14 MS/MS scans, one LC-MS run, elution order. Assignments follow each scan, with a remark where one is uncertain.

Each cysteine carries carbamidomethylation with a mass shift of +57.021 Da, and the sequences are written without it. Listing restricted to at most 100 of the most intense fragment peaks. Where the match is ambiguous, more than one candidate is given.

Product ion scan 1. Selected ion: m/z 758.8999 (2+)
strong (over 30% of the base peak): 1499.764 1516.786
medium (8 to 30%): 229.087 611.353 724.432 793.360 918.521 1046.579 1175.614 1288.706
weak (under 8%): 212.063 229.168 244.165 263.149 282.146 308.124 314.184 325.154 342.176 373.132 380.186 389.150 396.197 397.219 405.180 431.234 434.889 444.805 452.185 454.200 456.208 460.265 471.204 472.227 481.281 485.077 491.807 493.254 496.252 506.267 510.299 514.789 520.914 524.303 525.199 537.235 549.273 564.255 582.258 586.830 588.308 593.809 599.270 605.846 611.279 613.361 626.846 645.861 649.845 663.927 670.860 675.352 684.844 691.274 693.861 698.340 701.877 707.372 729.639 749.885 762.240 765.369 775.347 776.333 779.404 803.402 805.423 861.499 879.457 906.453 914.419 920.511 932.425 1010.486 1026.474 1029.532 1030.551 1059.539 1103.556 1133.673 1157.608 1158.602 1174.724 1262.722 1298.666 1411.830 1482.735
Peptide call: NNIEQGHITLH(+15.99)PK - probable, 90%
Formula: C65H105N21O21; Mass error: +3.9 ppm; Share of listed intensity explained: 65%; Cleavages seen: 11 of 12
Peak identities: 244.165 = y2 | 397.219 = y3 | 510.299 = y4 | 611.353 = y5 | 724.432 = y6 | 861.499 = y7 | 918.521 = y8 | 1046.579 = y9 | 1175.614 = y10 | 588.308 = y10++ | 1288.706 = y11 | 701.877 = y12++ | 342.176 = b3 | 599.270 = b5 | 793.360 = b7 | 906.453 = b8 | 380.186 = y3-NH3 | 1029.532 = y9-NH3 | 514.789 = y9-H2O++ | 1157.608 = y10-H2O | 1158.602 = y10-NH3 | 212.063 = b2-NH3 | 325.154 = b3-NH3 | 454.200 = b4-NH3 | 582.258 = b5-NH3 | 775.347 = b7-H2O | 776.333 = b7-NH3 | 1103.556 = b10-NH3 | 314.184 = a3 | 765.369 = a7 | 749.885 = precursor-H2O++ | 1516.786 = precursor

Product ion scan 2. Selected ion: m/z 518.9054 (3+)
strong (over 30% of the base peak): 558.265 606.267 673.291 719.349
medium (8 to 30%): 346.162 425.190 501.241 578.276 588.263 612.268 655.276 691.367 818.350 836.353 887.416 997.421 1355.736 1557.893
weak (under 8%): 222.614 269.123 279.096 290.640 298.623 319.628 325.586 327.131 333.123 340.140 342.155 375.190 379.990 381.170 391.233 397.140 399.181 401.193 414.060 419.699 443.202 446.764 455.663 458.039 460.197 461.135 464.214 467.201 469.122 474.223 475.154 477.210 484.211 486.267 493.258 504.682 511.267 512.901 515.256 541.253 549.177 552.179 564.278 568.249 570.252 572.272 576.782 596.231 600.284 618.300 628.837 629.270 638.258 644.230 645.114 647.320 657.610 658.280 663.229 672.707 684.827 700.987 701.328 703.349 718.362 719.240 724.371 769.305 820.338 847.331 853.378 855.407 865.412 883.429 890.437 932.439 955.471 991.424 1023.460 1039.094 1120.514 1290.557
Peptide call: FGHTYLYDGGTGE(-18.01)R - possible, 50%; else FGHTYLYDGGT(-18.01)GER - unlikely, 35%; else something unlisted - unlikely, 15%
These differ only in where the modification sits.
Source protein: DNA-directed RNA polymerase subunit beta (rpoB, A5FIJ3)
Peak identities under the best match: 222.614 = y4++ | 501.241 = y5 | 558.265 = y6 | 673.291 = y7 | 836.353 = y8 | 342.155 = b3 | 443.202 = b4 | 606.267 = b5 | 719.349 = b6 | 269.123 = y2-NH3 | 484.211 = y5-NH3 | 655.276 = y7-H2O | 818.350 = y8-H2O | 425.190 = b4-H2O | 588.263 = b5-H2O | 578.276 = a5 | 512.901 = precursor-H2O+++ | 279.096 = int. YD | 327.131 = int. GTGE(-18.01)

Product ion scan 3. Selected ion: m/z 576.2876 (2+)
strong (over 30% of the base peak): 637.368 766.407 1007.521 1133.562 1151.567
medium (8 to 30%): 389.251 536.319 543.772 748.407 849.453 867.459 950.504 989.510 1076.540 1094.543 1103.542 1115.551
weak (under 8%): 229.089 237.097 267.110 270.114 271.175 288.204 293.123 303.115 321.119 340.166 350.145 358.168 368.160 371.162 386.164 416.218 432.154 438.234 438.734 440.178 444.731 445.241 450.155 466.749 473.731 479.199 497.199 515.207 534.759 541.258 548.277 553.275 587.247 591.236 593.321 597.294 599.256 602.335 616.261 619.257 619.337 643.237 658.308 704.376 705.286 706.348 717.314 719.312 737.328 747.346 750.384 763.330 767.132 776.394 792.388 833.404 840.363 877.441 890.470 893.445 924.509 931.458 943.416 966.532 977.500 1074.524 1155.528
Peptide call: GSGT(-18.01)TETFTIR - probable, 90%
Formula: C49H78N14O18; Mass error: -1.0 ppm; Share of listed intensity explained: 67%; Cleavages seen: 9 of 10; Source protein: Large ribosomal subunit protein bL19 (rplS, A5FHV5)
Peak identities: 288.204 = y2 | 389.251 = y3 | 536.319 = y4 | 637.368 = y5 | 766.407 = y6 | 867.459 = y7 | 950.504 = y8 | 1007.521 = y9 | 1094.543 = y10 | 386.164 = b5 | 515.207 = b6 | 616.261 = b7 | 763.330 = b8 | 271.175 = y2-NH3 | 748.407 = y6-H2O | 849.453 = y7-H2O | 466.749 = y8-H2O++ | 989.510 = y9-H2O | 1076.540 = y10-H2O | 267.110 = b4-H2O | 368.160 = b5-H2O | 497.199 = b6-H2O | 1151.567 = precursor

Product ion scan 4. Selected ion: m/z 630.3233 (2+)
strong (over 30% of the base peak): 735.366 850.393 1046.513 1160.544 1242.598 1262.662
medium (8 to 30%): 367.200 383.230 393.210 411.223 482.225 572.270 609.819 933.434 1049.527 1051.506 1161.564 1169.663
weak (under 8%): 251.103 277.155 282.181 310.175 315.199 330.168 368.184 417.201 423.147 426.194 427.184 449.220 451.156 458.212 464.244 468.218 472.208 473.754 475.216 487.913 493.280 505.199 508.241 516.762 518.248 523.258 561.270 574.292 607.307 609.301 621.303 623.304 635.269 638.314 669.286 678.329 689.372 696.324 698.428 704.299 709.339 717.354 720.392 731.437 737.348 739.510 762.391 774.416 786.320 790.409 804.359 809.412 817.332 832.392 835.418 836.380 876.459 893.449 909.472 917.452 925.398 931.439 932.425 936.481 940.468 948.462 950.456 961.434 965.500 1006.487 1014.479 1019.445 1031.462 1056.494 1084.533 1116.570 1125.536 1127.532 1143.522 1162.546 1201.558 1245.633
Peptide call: no confident match

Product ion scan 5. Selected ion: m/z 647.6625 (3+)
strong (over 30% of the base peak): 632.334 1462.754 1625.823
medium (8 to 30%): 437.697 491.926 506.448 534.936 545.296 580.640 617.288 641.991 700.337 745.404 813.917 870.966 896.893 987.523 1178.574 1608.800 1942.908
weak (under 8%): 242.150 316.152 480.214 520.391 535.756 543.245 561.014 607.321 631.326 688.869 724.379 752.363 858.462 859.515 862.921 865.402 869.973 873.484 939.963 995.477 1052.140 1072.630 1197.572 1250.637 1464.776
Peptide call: SDLYSKPYNQISEQLR - probable, 90%
Formula: C85H133N23O29; Mass error: +0.9 ppm; Share of listed intensity explained: 53%; Cleavages seen: 7 of 15
Peak identities: 545.296 = y4 | 632.334 = y5 | 873.484 = y7 | 987.523 = y8 | 1462.754 = y12 | 1625.823 = y13 | 869.973 = y14++ | 316.152 = b3 | 1608.800 = y13-NH3 | 641.991 = precursor-NH3+++ | 242.150 = int. QI

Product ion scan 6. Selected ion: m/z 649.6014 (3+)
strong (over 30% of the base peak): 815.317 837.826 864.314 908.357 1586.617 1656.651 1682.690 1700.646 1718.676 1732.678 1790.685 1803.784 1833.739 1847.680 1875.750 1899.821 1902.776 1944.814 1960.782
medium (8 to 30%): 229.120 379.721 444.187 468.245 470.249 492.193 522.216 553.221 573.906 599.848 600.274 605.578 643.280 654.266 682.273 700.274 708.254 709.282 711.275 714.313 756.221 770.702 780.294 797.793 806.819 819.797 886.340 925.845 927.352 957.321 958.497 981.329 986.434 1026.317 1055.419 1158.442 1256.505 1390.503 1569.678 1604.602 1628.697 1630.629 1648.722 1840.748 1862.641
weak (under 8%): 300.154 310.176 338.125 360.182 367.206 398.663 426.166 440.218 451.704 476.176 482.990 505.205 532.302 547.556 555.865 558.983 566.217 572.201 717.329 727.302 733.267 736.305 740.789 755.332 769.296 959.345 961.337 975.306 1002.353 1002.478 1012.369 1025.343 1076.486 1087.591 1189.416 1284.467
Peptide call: not identified

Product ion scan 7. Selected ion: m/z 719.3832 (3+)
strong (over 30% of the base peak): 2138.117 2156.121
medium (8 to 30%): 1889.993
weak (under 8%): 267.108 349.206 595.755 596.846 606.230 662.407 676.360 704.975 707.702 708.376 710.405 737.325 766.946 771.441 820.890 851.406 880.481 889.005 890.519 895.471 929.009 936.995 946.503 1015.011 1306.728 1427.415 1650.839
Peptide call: Q(+0.98)HNQDLINSSKDLTVLTTK - possible, 60%; else QHNQDLINSSKDLTVLTTK as its M+1 isotope - unlikely, 15%; else QHN(+0.98)QDLINSSKDLTVLTTK - unlikely, 10%; else something unlisted - unlikely, 15%
Peak identities under the best match: 349.206 = y3 | 662.407 = y6 | 890.519 = y8 | 596.846 = y11++ | 1306.728 = y12 | 710.405 = y13++ | 766.946 = y14++ | 1889.993 = y17 | 676.360 = y18+++ | 267.108 = b2 | 737.325 = b6 | 936.995 = y17-NH3++ | 606.230 = b5-H2O | 895.471 = b16-H2O++ | 2156.121 = precursor

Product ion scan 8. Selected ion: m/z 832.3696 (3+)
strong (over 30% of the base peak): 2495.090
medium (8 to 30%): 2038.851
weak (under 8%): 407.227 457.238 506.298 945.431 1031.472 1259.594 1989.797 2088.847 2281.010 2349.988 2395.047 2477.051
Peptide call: VNDKPDFECMVEGHTDDVPYK - probable, 90%
Formula: C107H159N27O38S2; Mass error: +3.6 ppm; Share of listed intensity explained: 95%; Cleavages seen: 6 of 20; Source protein: Chemotaxis protein MotB (SAMN05444388_11065, A0A1M5SNU0)
Peak identities: 407.227 = y3 | 506.298 = y4 | 1031.472 = y9 | 1259.594 = y11 | 2038.851 = y17 | 457.238 = b4 | 945.431 = b8 | 1989.797 = b17 | 2088.847 = b18 | 2495.090 = precursor

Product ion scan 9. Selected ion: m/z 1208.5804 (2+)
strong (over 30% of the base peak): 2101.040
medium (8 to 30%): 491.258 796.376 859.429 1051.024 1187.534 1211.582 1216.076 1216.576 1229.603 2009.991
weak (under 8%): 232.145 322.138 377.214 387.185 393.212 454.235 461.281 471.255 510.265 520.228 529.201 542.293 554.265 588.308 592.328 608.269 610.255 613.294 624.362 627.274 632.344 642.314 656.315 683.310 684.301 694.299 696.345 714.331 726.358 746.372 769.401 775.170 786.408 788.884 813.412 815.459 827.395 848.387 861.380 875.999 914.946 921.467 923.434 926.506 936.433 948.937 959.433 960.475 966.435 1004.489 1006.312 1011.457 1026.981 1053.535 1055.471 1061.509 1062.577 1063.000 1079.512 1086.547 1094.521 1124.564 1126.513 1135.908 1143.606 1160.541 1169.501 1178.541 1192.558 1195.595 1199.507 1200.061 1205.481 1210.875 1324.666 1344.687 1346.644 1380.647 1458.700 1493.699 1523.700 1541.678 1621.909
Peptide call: SGYVFELYNNPATTGPDVTTGGR - confident, 99%
Formula: C106H158N28O37; Mass error: +5.0 ppm; Share of listed intensity explained: 30%; Cleavages seen: 11 of 22
Peak identities: 232.145 = y2 | 491.258 = y5 | 859.429 = y9 | 960.475 = y10 | 1061.509 = y11 | 1229.603 = y13 | 2009.991 = y19 | 554.265 = b5 | 683.310 = b6 | 796.376 = b7 | 959.433 = b8 | 1187.534 = b10 | 1211.582 = y13-H2O | 923.434 = y18-NH3++ | 1055.471 = b9-H2O | 1200.061 = precursor-NH3++

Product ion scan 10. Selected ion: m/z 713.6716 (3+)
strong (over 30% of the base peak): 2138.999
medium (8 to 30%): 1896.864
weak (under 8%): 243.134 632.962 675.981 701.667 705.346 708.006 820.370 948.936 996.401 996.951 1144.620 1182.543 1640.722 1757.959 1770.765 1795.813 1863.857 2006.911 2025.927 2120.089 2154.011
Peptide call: IETGVANTGDPVEIIGMGAEK + a calcium ion in place of two protons (+37.947 Da) (site open) - possible, 40%; else something unlisted - possible, 60%
Peak identities: 705.346 = y7 | 820.370 = y16++ | 1795.813 = y18 | 1896.864 = y19 | 948.936 = y19++ | 632.962 = y19+++ | 2025.927 = y20 | 243.134 = b2 | 996.401 = b10 | 1863.857 = b19 | 708.006 = precursor-NH3+++ | 2138.999 = precursor

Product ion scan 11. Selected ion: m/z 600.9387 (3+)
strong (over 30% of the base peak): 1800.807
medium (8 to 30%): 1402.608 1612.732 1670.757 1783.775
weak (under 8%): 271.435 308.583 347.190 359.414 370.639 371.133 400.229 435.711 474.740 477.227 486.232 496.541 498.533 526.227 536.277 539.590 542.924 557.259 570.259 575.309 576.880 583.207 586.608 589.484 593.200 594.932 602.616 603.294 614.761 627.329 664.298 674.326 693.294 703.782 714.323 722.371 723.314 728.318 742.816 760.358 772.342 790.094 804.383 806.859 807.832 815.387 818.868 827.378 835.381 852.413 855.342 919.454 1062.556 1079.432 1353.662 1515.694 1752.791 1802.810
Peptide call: MGPISTDLPEFVEAEK with a calcium ion in place of two protons (+37.947 Da) (unlocalised) - probable, 90%
Source protein: succinate dehydrogenase (SAMN05444388_109143, A0A1M5S6G5)
Peak identities: 347.190 = y3 | 575.309 = y5 | 722.371 = y6 | 474.740 = y8++ | 1402.608 = y12 | 1515.694 = y13 | 1612.732 = y14 | 806.859 = y14++ | 835.381 = y15++ | 557.259 = y15+++ | 486.232 = b5 | 1079.432 = b10 | 693.294 = y12-NH3++ | 594.932 = precursor-H2O+++

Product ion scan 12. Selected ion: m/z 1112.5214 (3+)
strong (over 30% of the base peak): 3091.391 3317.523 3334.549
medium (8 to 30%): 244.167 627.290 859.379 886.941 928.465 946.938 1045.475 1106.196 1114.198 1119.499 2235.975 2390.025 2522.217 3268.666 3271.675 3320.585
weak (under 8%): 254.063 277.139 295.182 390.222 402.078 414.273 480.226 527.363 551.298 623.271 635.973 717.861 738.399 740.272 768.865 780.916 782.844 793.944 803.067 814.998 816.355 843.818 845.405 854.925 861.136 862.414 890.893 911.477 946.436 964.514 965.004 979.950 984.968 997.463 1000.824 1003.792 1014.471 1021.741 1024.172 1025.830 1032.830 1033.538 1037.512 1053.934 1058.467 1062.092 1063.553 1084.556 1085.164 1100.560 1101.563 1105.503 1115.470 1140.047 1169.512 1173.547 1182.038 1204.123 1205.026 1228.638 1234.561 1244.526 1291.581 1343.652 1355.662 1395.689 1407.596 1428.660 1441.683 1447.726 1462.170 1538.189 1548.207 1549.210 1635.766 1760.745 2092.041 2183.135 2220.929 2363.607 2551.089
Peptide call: HGGDIFSTDQWYGVGTGLTNETAGN(+0.98)NDLGIPK - possible, 45%; else HGGDIFSTDQWYGVGTGLTNETAGNN(+0.98)DLGIPK - possible, 40%; else something unlisted - unlikely, 15%
These differ only in where the modification sits.
Source protein: SusC-like TonB-dependent receptor (Fjoh_0403, A5FMY7)
Peak identities under the best match: 244.167 = y2 | 414.273 = y4 | 527.363 = y5 | 928.465 = y9 | 1100.560 = y11 | 1343.652 = y13 | 886.941 = y18++ | 2092.041 = y21 | 1428.660 = y27++ | 480.226 = b5 | 627.290 = b6 | 1058.467 = b10 | 1244.526 = b11 | 1407.596 = b12 | 946.436 = b18++ | 2235.975 = b21 | 1037.512 = y21-H2O++ | 1760.745 = b17-H2O | 1045.475 = b20-NH3++ | 2390.025 = b23-H2O | 1538.189 = b30-NH3++ | 1101.563 = y11 iso1

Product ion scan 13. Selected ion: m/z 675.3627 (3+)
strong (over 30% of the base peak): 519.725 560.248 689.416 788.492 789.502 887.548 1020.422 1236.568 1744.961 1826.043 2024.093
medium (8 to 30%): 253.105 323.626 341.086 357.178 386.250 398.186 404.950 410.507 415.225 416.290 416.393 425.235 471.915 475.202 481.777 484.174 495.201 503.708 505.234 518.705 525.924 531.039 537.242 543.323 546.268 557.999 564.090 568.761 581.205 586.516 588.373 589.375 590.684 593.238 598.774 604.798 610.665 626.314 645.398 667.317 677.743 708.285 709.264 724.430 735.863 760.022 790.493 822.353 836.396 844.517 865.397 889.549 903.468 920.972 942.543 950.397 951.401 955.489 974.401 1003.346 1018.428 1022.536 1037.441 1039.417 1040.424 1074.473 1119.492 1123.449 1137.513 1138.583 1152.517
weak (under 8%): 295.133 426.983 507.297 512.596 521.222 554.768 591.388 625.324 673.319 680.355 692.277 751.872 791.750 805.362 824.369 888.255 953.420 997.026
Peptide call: LAGDAQELESVVVTTALGVK + an aluminium ion in place of three protons (+23.958 Da) (site open) - possible, 40%; else something unlisted - possible, 60%
Peak identities: 416.290 = y4 | 588.373 = y6 | 689.416 = y7 | 788.492 = y8 | 887.548 = y9 | 357.178 = b4 | 709.264 = b7 | 822.353 = b8 | 951.401 = b9 | 1137.513 = b11 | 1236.568 = b12 | 1020.422 = b10-H2O | 1119.492 = b11-H2O

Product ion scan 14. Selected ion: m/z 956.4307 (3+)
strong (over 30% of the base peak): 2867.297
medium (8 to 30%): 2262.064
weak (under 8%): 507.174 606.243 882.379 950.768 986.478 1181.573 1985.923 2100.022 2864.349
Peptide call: EDDFVYLPTDPLASTSYENILGGNAK with a calcium ion in place of two protons (+37.947 Da); the site is not settled - possible, 40%; else something unlisted - possible, 60%
Peak identities: 1985.923 = y19 | 2262.064 = y21 | 507.174 = b4 | 606.243 = b5 | 950.768 = precursor-NH3+++ | 2867.297 = precursor

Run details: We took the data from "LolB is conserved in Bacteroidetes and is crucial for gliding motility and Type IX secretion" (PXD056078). The sample material stems from Flavobacterium johnsoniae. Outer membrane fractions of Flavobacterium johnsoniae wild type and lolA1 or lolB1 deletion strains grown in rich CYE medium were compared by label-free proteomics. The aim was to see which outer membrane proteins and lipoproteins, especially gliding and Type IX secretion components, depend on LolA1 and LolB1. Protease: trypsin. Instrument = timsTOF Pro.